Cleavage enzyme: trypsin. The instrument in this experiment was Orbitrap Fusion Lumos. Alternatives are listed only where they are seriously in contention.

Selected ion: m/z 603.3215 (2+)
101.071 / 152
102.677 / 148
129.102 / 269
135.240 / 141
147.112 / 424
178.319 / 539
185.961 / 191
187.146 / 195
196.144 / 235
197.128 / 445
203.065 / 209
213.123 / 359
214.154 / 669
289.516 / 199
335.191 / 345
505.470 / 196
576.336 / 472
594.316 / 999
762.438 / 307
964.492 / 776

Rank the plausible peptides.
QLSDSVLQSTK
Match confidence: 99%

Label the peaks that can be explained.
* 147.11 = y1
* 335.19 = y3
* 576.34 = y5
* 762.44 = y7
* 964.49 = y9
* 129.10 = y1-H2O
* 101.07 = a1
* 214.15 = a2
* 594.32 = precursor-H2O++
* 203.07 = SD internal